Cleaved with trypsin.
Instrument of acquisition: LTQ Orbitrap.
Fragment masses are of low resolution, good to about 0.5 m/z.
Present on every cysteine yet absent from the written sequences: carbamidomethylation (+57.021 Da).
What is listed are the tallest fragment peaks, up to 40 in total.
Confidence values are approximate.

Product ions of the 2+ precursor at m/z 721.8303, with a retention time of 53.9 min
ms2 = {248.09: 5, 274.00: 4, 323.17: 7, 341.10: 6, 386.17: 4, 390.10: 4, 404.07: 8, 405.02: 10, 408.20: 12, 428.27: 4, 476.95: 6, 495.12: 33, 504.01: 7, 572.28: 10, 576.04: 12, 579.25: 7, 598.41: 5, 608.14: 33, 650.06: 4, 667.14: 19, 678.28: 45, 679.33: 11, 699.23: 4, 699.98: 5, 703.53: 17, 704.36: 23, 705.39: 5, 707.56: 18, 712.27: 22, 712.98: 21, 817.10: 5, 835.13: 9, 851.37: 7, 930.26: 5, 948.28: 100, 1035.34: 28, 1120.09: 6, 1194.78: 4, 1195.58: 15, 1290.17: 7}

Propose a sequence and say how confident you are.
#1 CSCSPGWIGDGIK[Label:13C(6)] (prob. 0.99)

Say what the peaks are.
y9+ or b8+ 948.28
y5+ or b4+ 495.12
y6+ 608.14
y10+ 1035.34
p-H2O++ 712.98
y11+ 1195.58
b3+ 408.20
b7+ 835.13
y3+ 323.17
y8+ 851.37
b4-H2O+ 476.95
b7-H2O+ 817.10
y11++ 598.41
b3-H2O+ 390.10

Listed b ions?
b3 and b7.